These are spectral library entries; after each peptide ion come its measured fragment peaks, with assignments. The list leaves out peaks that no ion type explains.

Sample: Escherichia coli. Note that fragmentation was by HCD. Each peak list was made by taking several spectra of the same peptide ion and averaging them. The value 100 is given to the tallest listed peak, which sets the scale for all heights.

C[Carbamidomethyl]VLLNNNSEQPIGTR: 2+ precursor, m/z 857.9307
133.043=11 [a1] 175.119=12 [y1] 232.112=100 [a2] 260.107=93 [b2] 333.189=29 [y3]
373.191=44 [b3] 543.326=54 [y5] 671.385=17 [y6] 800.430=6 [y7] 887.456=13 [y8]
1001.498=14 [y9] 1115.549=18 [y10] 1229.592=35 [y11] 1342.668=19 [y12] 1455.743=9 [y13]
Probability: 0.99

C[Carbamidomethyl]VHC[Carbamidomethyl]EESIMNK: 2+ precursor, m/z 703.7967
104.053=23 [imm(M)] 110.072=73 [imm(H)] 129.102=100 [y1-H2O] 130.086=28 [y1-NH3] 133.043=7 [a1]
147.113=48 [y1] 232.111=71 [a2] 244.129=30 [y2-NH3] 246.090=7 [internal-MN] 260.105=7 [b2]
261.155=74 [y2] 298.097=13 [internal-HC[Carbamidomethyl]] 375.169=8 [y3-NH3] 379.154=6 [b3-H2O] 392.195=39 [y3]
397.165=50 [b3] 556.180=7 [internal-HC[Carbamidomethyl]EE] 557.194=10 [b4] 574.247=11 [y9++] 592.311=6 [y5]
686.239=8 [b5] 721.353=6 [y6] 815.280=13 [b6] 850.394=8 [y7] 884.299=20 [b7-H2O]
902.309=31 [b7] 997.385=30 [b8-H2O] 1010.425=26 [y8] 1015.395=16 [b8] 1146.432=11 [b9]
1147.474=21 [y9]
Probability: 0.99

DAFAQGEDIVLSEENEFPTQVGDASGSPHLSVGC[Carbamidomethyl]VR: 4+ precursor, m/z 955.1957
101.072=11 [imm(Q)] 120.081=78 [imm(F)] 175.119=12 [y1] 187.072=18 [b2] 201.124=9 [internal-LS]
309.156=17 [internal-PTQ-H2O] 327.167=23 [internal-PTQ] 334.140=40 [b3] 405.178=22 [b4] 426.236=12 [internal-PTQV]
491.240=23 [y4] 512.773=11 [y9++] 533.237=10 [b5] 598.285=10 [internal-PTQVGD] 641.984=15 [y19+++]
663.835=11 [y13++] 677.341=37 [y6] 749.858=35 [y15++] 790.428=16 [y7] 799.393=22 [y16++]
834.326=13 [b8] 854.911=13 [y17-NH3++] 863.422=10 [y17++] 913.946=12 [y18++] 947.411=17 [b9]
953.467=12 [y19-H2O++] 962.473=100 [y19++] 1024.538=43 [y9] 1036.006=28 [y20++] 1046.482=18 [b10]
1168.598=17 [y11] 1255.625=17 [y12] 1326.668=17 [y13] 1498.710=30 [y15] 1597.780=11 [y16]
Probability: 0.99

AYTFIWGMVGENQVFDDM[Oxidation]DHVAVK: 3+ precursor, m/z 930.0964
104.053=11 [imm(M)] 120.081=42 [imm(F)] 129.102=22 [y1-H2O] 130.086=15 [y1-NH3] 136.076=69 [imm(Y)]
147.113=32 [y1] 159.092=27 [imm(W)] 203.120=11 [internal-MV-CO] 207.113=65 [a2] 221.128=34 [internal-TF-CO]
231.114=11 [internal-MV] 235.108=61 [b2] 243.110=18 [internal-NQ] 244.110=32 [internal-WG] 246.181=13 [y2]
249.123=43 [internal-TF] 317.218=35 [y3] 318.145=100 [b3-H2O] 336.155=64 [b3] 357.192=11 [internal-IWG]
362.207=19 [internal-TFI] 375.148=28 [internal-WGM] 416.287=14 [y4] 455.231=12 [a4] 465.213=52 [b4-H2O]
483.222=21 [b4] 553.347=28 [y5] 815.405=14 [y7] 981.465=12 [y9-CH4SO] 1045.462=19 [y9]
1128.534=29 [y10-CH4SO] 1192.531=43 [y10] 1227.596=14 [y11-CH4SO] 1291.601=17 [y11]
Probability: 0.99